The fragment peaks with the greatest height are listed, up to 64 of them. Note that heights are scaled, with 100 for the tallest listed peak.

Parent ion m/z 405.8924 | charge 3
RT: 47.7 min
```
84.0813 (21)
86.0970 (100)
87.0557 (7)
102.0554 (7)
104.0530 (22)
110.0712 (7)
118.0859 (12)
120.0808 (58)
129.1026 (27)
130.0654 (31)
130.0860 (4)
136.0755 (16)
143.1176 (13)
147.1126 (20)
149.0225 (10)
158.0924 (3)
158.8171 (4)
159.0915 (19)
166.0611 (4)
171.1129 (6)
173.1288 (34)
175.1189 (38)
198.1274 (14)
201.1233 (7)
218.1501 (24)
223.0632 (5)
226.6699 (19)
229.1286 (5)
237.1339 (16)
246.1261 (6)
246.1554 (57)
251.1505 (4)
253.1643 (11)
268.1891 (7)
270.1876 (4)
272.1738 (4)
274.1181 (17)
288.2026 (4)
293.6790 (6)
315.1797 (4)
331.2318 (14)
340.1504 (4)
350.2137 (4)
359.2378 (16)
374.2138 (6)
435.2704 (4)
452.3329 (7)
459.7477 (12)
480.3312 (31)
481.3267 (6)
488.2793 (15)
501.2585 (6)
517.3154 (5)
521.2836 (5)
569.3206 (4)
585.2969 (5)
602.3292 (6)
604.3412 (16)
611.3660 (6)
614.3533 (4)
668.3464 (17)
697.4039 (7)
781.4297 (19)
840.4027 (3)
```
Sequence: KWWLNELAR
P(correct): 0.99
Chemical formula: C58H86N16O13 | Precursor mass error: -0.5 ppm | Matched intensity: 36% | Taxon: Frankia alni | Order not shown by the fragments: K1-W2
Annotation:
```
84.0813 (21) (imm(K-NH3))
86.0970 (100) (imm(L/I))
87.0557 (7) (imm(N))
102.0554 (7) (imm(E))
104.0530 (22) (none)
110.0712 (7) (none)
118.0859 (12) (none)
120.0808 (58) (none)
129.1026 (27) (none)
130.0654 (31) (none)
130.0860 (4) (none)
136.0755 (16) (none)
143.1176 (13) (none)
147.1126 (20) (none)
149.0225 (10) (none)
158.0924 (3) (b2(2+))
158.8171 (4) (none)
159.0915 (19) (imm(W))
166.0611 (4) (none)
171.1129 (6) (none)
173.1288 (34) (none)
175.1189 (38) (y1)
198.1274 (14) (none)
201.1233 (7) (none)
218.1501 (24) (none)
223.0632 (5) (none)
226.6699 (19) (none)
229.1286 (5) (y2-NH3)
237.1339 (16) (none)
246.1261 (6) (none)
246.1554 (57) (y2)
251.1505 (4) (none)
253.1643 (11) (none)
268.1891 (7) (none)
270.1876 (4) (none)
272.1738 (4) (none)
274.1181 (17) (none)
288.2026 (4) (none)
293.6790 (6) (none)
315.1797 (4) (b2)
331.2318 (14) (none)
340.1504 (4) (none)
350.2137 (4) (none)
359.2378 (16) (y3)
374.2138 (6) (none)
435.2704 (4) (none)
452.3329 (7) (none)
459.7477 (12) (none)
480.3312 (31) (none)
481.3267 (6) (none)
488.2793 (15) (y4)
501.2585 (6) (b3)
517.3154 (5) (none)
521.2836 (5) (b8(2+))
569.3206 (4) (none)
585.2969 (5) (y5-NH3)
602.3292 (6) (y5)
604.3412 (16) (none)
611.3660 (6) (none)
614.3533 (4) (b4)
668.3464 (17) (none)
697.4039 (7) (y6-H2O)
781.4297 (19) (none)
840.4027 (3) (b6-NH3)
```
Likely also present: LRPLMSWIAK, 3+, precursor 405.57. Ions: y1 at 147.1126; y2 at 218.1501; y3 at 331.2318; b4 at 480.3312; y4 at 517.3154; y5 at 604.3412; b5 at 611.3660

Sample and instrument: organism=Frankia alni. Proteogenomic comparison of the nitrogen-fixing actinobacterium Frankia alni in symbiosis (Alnus glutinosa root nodules, 21 days after inoculation) with nitrogen-replete pure cultures grown on propionate and ammonium. Proteins were quantified by spectral counting to find those more or less abundant in nodules. Sample conditions: strain: ACN14a. The digestion used trypsin. Data were collected on Q Exactive HF.